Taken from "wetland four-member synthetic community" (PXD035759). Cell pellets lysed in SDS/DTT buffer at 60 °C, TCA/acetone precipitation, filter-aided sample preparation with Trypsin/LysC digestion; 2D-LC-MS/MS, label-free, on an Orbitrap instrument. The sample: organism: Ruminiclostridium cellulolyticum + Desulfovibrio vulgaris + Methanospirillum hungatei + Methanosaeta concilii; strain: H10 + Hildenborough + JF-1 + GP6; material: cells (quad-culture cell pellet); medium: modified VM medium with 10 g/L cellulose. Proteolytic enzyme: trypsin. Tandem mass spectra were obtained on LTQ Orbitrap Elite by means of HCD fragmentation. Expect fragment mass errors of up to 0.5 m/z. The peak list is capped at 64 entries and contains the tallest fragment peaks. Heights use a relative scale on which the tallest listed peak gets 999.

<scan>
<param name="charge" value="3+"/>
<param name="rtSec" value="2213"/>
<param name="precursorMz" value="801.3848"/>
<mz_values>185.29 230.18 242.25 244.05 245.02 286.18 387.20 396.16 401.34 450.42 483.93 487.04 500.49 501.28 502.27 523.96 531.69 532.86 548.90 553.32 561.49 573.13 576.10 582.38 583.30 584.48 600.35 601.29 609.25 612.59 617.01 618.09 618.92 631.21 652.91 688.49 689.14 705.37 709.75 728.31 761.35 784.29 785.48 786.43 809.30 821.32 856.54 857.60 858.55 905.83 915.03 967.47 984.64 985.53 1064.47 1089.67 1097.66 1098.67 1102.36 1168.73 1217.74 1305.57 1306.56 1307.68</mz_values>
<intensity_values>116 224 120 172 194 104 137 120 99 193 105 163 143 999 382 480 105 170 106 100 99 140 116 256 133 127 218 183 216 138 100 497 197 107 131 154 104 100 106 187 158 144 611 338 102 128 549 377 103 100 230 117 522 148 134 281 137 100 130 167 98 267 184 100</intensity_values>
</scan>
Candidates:
* QDPEW[Dioxidation]QTM[Oxidation]VAALQAGQVPTQR, 0.45
Marked peaks:
244.05 → b2
286.18 → y2-NH3
387.20 → y3-NH3
501.28 → y4
502.27 → y4 isotope
582.38 → y5-H2O or b9 2+
600.35 → y5
618.09 → b10 2+
709.75 → b12 2+
728.31 → y6
785.48 → y7
786.43 → y7 isotope
809.30 → b14 2+
856.54 → y8
857.60 → y8 isotope
967.47 → y9-NH3 or y17 2+
984.64 → y9
985.53 → y9 isotope
1064.47 → b8
1097.66 → y10
1098.67 → y10 isotope
1168.73 → y11
1305.57 → b11
1306.56 → b11 isotope